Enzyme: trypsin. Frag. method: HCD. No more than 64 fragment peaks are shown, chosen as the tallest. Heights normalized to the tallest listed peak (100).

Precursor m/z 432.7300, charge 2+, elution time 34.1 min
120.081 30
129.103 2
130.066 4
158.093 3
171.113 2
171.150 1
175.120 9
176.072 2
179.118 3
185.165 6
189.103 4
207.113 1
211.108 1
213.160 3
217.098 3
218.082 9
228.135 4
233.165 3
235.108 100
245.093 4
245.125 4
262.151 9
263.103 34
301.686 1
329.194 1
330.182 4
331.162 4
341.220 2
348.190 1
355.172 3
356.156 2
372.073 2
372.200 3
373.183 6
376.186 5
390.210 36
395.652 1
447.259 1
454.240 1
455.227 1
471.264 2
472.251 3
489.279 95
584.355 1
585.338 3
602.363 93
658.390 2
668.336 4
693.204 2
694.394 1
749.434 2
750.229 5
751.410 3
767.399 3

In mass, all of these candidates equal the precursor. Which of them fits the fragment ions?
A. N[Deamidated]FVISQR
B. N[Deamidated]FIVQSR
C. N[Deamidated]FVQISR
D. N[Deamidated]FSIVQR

B - N[Deamidated]FIVQSR. A count of matched b and y ions gives 6 for A, 9 for B, 6 for C and 5 for D.

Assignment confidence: 90%
Identified fragments:
imm. F 120.08
y1-NH3 158.09
y1 175.12
IV-CO internal 185.17
IV internal 213.16
VQ internal 228.14
a2 235.11
b2-H2O 245.09
y2-NH3 245.13
y2 262.15
b2 263.10
y5(2+) 301.69
IVQ internal 341.22
a3 348.19
y3-H2O 372.20
y3-NH3 373.18
b3 376.19
y3 390.21
y4-H2O 471.26
y4-NH3 472.25
y4 489.28
y5-H2O 584.36
y5-NH3 585.34
y5 602.36
y6 749.43